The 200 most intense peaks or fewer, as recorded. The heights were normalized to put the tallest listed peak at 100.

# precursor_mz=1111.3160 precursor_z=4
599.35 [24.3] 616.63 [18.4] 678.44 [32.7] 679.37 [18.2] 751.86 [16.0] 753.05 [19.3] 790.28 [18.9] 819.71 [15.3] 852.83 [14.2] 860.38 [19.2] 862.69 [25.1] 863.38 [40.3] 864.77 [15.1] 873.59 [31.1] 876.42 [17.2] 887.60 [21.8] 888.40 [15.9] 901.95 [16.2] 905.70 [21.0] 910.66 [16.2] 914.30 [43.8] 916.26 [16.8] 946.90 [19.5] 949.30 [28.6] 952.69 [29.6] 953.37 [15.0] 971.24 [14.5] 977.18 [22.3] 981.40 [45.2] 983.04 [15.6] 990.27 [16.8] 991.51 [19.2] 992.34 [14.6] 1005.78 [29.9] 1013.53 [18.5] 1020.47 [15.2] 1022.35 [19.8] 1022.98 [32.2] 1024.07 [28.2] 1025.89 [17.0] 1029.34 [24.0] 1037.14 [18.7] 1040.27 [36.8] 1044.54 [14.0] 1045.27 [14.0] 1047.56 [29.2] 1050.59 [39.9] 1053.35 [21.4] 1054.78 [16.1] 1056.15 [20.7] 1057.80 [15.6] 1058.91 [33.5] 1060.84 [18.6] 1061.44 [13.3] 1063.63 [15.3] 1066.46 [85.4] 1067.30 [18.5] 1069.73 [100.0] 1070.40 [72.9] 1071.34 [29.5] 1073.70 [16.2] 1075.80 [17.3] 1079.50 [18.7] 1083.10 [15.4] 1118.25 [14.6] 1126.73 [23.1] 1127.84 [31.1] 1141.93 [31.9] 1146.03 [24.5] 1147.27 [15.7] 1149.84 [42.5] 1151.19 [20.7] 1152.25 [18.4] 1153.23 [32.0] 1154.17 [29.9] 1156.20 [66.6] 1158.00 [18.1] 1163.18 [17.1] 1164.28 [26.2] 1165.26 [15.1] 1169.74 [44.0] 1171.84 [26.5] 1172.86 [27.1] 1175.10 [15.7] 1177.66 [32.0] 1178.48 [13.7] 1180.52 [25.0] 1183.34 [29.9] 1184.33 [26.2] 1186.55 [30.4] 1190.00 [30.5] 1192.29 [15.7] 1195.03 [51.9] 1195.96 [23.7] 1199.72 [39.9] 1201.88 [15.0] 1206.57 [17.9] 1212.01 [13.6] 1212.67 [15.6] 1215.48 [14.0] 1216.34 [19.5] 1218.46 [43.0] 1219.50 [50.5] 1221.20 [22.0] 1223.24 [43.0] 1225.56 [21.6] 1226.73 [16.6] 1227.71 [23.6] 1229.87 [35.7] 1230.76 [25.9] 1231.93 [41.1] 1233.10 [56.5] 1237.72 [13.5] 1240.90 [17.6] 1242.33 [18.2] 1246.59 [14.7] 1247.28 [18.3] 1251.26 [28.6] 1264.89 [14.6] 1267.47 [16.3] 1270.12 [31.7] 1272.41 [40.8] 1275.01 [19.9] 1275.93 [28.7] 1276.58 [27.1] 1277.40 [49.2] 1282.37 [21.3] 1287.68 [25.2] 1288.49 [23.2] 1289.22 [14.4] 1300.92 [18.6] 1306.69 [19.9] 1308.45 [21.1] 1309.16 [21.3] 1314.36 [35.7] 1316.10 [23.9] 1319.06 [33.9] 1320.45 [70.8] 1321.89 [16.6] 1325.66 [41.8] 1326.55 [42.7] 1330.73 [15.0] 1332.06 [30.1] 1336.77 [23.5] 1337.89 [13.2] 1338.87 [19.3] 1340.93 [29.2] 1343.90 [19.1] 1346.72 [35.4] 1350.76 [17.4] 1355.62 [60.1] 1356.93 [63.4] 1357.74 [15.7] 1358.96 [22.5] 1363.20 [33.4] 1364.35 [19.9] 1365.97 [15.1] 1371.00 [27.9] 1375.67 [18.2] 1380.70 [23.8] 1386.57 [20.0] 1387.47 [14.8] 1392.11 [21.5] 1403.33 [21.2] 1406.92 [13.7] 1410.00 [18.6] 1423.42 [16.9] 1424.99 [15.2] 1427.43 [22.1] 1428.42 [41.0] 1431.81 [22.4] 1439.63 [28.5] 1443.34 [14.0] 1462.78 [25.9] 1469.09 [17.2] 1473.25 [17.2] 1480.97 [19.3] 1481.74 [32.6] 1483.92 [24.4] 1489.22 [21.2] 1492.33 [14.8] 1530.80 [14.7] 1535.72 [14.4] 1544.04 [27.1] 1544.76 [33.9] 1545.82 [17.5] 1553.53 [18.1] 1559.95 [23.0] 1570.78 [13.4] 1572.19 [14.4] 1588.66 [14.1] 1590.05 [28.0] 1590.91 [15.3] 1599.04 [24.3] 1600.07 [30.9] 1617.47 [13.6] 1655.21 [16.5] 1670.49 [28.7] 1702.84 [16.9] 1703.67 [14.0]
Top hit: NLQLFMENKQPEDDLFDRLNTGILNKHLQDLMEGLTAK
Reliability: 99%
Modifications: none
Chemical formula: C194H313N53O62S2
Monoisotopic mass: 4441.2410 Da
Error: -1.4 ppm
Intensity explained: 14%
Bonds covered: 13 of 37
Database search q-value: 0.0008
Species: Homo sapiens
Neutral mass: 4441.235 Da
Peaks accounted for:
1218.46,y11
1355.62,y12
1483.92,y13
1183.34,y21^2
1240.90,y22^2
1314.36,y23^2
1371.00,y24^2
914.30,y24^3
1428.42,y25^2
1599.04,y28^2
1066.46,y28^3
1190.00,y31^3
1363.20,y35^3
876.42,b7
1246.59,b10
1702.84,b14
1423.42,b24^2
1544.76,b26^2
1156.20,b29^3
1325.66,y34^3 or b11-18
1703.67,b14 iso1

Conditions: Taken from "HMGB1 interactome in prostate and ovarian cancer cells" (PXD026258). The sample originates from Homo sapiens. Sample details: material: cancer cells. The proteins were cleaved with trypsin. Spectra were recorded on LTQ Orbitrap Velos using CID fragmentation. Fragment m/z values are accurate only to about 0.5.